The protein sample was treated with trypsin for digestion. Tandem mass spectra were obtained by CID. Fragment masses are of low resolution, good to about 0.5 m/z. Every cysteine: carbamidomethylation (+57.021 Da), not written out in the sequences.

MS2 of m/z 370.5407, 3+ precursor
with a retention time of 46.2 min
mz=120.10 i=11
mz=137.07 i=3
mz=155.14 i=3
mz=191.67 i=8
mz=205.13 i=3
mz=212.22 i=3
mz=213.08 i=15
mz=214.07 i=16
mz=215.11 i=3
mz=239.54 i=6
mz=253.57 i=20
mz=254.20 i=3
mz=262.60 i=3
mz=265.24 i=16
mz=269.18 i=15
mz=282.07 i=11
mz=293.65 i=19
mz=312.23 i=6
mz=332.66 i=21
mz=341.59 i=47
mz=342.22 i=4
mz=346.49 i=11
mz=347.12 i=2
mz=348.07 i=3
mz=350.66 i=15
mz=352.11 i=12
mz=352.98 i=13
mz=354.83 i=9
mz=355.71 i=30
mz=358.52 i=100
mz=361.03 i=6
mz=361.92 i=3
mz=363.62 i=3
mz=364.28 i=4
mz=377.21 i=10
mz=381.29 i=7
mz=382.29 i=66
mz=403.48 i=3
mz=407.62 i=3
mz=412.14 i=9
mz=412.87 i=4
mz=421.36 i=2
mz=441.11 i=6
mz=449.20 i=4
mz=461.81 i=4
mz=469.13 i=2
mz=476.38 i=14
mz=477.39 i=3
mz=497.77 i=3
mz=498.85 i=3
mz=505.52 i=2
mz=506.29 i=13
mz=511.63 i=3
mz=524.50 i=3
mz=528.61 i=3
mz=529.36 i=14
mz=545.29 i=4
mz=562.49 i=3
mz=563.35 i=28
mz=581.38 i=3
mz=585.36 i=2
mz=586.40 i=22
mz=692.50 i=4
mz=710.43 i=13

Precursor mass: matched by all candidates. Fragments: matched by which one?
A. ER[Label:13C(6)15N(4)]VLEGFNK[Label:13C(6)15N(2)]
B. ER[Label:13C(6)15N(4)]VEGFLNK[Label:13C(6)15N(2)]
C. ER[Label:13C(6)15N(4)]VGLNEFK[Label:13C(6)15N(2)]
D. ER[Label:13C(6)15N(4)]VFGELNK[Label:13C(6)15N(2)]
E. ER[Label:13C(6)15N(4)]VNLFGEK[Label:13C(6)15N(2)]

Candidate B. b and y ions matched: 7 for A, 15 for B, 4 for C, 9 for D and 4 for E.

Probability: 99%
Fragment ions: 120.10 = immonium F, 155.14 = y1, 191.67 = y3++, 265.24 = y4++, 269.18 = y2, 293.65 = y5++, 355.71 = b6-H2O++, 358.52 = y6++, 377.21 = b3-H2O, 382.29 = y3, 421.36 = b7++, 506.29 = b4-H2O, 529.36 = y4, 563.35 = b5-H2O, 581.38 = b5, 586.40 = y5, 710.43 = b6-H2O